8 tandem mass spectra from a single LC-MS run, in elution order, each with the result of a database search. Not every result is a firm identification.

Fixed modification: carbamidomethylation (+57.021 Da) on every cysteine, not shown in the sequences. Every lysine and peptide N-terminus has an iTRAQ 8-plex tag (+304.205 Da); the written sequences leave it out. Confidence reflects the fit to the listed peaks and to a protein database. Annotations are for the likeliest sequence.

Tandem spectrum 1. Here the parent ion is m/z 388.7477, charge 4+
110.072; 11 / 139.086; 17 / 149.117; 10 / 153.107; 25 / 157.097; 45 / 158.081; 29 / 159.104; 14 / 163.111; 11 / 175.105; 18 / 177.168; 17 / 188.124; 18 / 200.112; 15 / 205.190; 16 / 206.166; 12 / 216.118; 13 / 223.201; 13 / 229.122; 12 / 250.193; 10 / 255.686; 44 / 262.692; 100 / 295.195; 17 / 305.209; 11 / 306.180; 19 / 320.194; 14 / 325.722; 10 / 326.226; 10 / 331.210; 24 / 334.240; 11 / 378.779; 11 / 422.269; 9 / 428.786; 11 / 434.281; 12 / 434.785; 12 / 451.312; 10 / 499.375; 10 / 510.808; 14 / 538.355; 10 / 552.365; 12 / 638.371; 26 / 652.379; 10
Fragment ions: no ion series assigned
ID: unassigned

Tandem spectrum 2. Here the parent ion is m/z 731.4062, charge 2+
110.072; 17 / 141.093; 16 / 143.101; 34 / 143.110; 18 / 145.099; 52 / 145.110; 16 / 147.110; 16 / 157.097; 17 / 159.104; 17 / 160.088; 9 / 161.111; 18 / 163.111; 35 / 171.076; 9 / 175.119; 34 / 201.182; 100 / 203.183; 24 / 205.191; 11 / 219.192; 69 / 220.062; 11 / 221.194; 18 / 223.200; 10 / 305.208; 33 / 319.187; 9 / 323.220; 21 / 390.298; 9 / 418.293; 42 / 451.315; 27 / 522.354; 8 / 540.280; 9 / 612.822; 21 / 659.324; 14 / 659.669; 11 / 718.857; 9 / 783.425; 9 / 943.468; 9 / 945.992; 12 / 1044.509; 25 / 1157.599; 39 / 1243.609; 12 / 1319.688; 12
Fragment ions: y1+ (451.315) | y2+ (522.354) | y4+ (783.425) | y5+ (943.468) | y6+ (1044.509) | b1+ (418.293) | a1+ (390.298)
ID: ITCTCAK (fairly confident, 90%)

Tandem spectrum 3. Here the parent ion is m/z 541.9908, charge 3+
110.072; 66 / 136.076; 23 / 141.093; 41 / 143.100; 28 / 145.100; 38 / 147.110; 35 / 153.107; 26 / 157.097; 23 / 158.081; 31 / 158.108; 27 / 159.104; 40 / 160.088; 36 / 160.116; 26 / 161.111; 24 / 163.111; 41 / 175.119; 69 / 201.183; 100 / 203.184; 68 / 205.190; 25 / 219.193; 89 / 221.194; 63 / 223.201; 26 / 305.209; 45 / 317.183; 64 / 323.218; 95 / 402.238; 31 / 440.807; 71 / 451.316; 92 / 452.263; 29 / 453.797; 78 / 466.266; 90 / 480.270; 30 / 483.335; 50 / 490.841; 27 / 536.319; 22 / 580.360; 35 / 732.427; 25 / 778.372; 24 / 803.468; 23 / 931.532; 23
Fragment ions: y1+ (451.316) | y2+ (580.360) | b3++ (317.183) | b4+ (732.427) | b5+ (803.468) | b5++ (402.238) | b6+ (931.532) | b6++ (466.266) | p-NH3+++ (536.319)
ID: RGDVAQLEK (fairly confident, 90%)

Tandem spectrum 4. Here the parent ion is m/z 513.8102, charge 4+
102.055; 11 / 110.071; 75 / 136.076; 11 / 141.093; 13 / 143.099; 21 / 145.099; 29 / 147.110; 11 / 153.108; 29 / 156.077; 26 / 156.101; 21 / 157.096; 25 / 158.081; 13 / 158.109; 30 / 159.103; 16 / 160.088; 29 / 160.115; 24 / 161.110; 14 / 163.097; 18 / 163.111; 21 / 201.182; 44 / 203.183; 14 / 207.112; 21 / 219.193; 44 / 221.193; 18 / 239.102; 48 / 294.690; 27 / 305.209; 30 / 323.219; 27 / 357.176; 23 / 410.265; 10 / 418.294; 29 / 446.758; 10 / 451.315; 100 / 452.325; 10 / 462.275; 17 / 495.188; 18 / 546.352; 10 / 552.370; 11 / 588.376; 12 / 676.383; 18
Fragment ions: y1+ (451.315) | y2+ (588.376) | y2++ (294.690) | b1+ (418.294) | b2+ (546.352) | b6++ (676.383) | imm. E (102.055) | imm. H (110.071) | whole tag (305.209)
ID: LQEEDKLHK (leaning, 80%); other (doubtful, 20%)

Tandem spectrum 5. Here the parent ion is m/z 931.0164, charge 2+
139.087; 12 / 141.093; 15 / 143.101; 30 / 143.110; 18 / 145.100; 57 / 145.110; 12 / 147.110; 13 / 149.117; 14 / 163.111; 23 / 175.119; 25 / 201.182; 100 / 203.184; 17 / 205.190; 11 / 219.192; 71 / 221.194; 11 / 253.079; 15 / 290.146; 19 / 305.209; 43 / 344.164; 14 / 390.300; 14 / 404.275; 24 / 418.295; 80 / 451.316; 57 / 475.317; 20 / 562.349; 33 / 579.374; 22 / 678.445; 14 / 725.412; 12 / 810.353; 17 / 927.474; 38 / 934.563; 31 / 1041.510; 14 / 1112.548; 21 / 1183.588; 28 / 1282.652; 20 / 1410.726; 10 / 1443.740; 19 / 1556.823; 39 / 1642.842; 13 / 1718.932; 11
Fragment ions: no ion series assigned
ID: no confident match

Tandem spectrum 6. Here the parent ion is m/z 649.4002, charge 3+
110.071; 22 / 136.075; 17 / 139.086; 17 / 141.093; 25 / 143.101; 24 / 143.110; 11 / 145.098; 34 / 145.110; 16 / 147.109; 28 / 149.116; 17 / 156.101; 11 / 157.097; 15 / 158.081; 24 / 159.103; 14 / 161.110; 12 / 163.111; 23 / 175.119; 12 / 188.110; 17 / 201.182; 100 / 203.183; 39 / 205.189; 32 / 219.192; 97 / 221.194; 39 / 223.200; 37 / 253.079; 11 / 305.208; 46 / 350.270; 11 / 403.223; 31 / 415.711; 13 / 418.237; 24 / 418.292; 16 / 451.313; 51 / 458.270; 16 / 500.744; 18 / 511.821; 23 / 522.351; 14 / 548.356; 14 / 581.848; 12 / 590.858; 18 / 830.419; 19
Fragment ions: y1+ (451.313) | y2+ (522.351) | b4++ (511.821) | b6++ (590.858) | b6-H2O++ (581.848)
ID: KVADASMLAK (tentative, 60%); other (tentative, 40%)

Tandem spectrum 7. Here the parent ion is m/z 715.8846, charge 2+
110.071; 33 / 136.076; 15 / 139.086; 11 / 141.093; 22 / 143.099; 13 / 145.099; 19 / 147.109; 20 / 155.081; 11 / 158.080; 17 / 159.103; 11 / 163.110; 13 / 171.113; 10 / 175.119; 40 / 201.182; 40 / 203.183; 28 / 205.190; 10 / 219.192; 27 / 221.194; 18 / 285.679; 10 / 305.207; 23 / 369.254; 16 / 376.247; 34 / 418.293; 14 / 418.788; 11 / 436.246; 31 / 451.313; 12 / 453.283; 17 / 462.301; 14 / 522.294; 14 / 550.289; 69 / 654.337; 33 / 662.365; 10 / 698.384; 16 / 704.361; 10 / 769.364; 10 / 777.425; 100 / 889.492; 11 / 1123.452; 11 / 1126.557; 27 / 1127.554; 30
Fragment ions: y1+ (175.119) | y4+ (522.294) | y7+ (777.425) | b1+ (376.247) | b3+ (654.337) | y6-H2O+ (662.365) | imm. Y (136.076)
ID: AYDPSASFLR (tentative, 50%); other (tentative, 50%)

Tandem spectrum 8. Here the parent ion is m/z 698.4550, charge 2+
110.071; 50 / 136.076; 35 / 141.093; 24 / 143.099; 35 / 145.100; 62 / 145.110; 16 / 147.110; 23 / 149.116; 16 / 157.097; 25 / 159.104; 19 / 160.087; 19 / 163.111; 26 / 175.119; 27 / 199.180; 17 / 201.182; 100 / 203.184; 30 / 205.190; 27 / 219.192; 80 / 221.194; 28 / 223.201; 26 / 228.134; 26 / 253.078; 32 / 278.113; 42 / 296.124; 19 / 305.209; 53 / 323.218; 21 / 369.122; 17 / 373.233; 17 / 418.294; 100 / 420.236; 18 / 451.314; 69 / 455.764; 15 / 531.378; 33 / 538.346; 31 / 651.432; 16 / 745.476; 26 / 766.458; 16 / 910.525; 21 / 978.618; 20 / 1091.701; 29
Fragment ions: y1+ (451.314) | y2+ (538.346) | y3+ (651.432) | y4+ (766.458) | y6+ (978.618) | b1+ (418.294) | b2+ (531.378) | b4+ (745.476) | whole tag (305.209)
ID: ILVDISK (fairly confident, 85%); other (doubtful, 15%)

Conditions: Sampled organism(s): Penaeus vannamei. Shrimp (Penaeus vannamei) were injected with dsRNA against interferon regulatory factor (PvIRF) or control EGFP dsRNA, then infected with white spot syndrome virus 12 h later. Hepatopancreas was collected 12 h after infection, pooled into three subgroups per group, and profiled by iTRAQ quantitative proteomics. Experimental condition: material: hepatopancreas; treatment: white spot syndrome virus infection; time: 12 h post infection. The peptides result from digestion with trypsin. Instrument of acquisition: Q Exactive HF.